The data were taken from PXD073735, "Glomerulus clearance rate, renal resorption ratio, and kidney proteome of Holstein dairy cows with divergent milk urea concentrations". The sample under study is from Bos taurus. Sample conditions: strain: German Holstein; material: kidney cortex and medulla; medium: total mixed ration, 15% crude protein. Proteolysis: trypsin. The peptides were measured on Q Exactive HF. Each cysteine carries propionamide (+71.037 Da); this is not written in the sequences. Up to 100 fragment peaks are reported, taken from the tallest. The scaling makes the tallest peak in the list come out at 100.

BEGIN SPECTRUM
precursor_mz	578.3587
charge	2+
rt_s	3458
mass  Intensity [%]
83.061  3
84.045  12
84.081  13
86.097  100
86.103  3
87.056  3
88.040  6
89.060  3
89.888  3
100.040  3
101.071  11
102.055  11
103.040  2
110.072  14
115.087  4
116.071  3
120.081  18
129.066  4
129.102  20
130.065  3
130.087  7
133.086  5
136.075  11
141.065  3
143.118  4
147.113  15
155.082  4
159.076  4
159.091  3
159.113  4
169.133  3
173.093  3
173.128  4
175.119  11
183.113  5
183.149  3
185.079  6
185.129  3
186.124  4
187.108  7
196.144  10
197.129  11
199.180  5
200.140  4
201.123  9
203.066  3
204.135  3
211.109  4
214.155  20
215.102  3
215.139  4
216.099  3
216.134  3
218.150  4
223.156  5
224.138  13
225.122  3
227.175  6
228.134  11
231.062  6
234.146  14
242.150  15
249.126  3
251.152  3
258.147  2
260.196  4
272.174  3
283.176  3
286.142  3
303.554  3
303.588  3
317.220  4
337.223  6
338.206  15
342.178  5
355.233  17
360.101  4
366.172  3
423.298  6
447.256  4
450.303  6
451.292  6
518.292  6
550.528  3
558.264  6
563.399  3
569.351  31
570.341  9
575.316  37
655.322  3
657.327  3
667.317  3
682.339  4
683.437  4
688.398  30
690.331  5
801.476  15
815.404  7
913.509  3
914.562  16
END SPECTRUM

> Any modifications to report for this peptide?
No, none.

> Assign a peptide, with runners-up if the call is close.
QLLLLGAGGVSK
Match probability: 0.99
Alternative assignments: none in contention

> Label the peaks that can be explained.
  84.05 imm Q-NH3
  84.08 imm K-NH3
  86.10 imm L/I
  101.07 a(1)+
  129.07 GA internal
  129.10 y(1)-H2O+
  130.09 y(1)-NH3+
  147.11 y(1)+
  159.11 VS-CO internal
  187.11 VS internal
  199.18 LL-CO internal
  214.16 a(2)+
  216.13 y(2)-H2O+
  224.14 b(2)-H2O+
  225.12 b(2)-NH3+
  227.18 LL internal
  234.15 y(2)+
  242.15 b(2)+
  337.22 b(3)-H2O+
  338.21 b(3)-NH3+
  355.23 b(3)+
  447.26 y(5)+
  450.30 b(4)-H2O+
  451.29 b(4)-NH3+
  518.29 y(6)+
  569.35 precursor-H2O++
  575.32 y(7)+
  688.40 y(8)+
  801.48 y(9)+
  914.56 y(10)+

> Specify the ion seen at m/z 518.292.
mz=518.292; ion=y(6)+; description=the last 6 residues (AGGVSK), charge 1+